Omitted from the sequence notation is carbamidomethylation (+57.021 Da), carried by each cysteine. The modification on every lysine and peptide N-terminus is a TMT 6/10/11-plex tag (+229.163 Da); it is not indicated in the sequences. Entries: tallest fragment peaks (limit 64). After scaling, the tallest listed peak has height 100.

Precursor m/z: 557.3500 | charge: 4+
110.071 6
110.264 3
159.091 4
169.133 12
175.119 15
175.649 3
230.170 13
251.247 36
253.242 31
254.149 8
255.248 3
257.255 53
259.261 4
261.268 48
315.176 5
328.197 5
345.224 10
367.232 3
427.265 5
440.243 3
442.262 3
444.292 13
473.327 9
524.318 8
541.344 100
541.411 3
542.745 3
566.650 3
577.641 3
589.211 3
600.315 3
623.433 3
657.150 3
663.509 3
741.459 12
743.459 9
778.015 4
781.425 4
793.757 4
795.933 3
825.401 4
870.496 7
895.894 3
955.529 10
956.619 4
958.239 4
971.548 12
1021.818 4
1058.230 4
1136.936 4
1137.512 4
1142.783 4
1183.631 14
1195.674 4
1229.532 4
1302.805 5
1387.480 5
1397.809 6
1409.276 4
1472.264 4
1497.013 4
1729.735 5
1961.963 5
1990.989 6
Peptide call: KKVPDTESIPVGLR
Chance of being right: 99%
Other contenders: none
Modifications: only the fixed ones; Molecular formula: C92[13C]12H179N22[15N]3O27; Calculated mass: 2225.3716 Da; Error: -0.3 ppm; Share of listed intensity explained: 39%; Residues whose order the peaks leave open: K1-V3, P4-D5, S8-I9, G12-L13
Peak labels: 175.119 -> y1; 230.170 -> tag ion; 254.149 -> int. PVG; 328.197 -> y3-NH3; 345.224 -> y3; 367.232 -> int. IPVG; 427.265 -> y4-NH3; 444.292 -> y4; 524.318 -> y5-NH3; 541.344 -> y5; 741.459 -> y7; 743.459 -> b7++; 870.496 -> y8; 971.548 -> y9; 1183.631 -> y11

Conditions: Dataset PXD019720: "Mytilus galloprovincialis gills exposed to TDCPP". The sample is from Mytilus galloprovincialis. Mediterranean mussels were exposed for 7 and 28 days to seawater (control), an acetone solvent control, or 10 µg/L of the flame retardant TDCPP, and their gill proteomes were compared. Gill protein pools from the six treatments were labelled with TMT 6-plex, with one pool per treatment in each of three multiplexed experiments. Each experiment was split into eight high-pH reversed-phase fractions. Conditions of this sample: run type: fraction series; material: gills; mixed conditions: control, solvent control (acetone) and TDCPP 10 µg/L at 7 and 28 days; extract: high pH reversed-phase peptide fraction; fraction: fraction 7. The protease here was trypsin. Instrument used: LTQ Orbitrap Elite.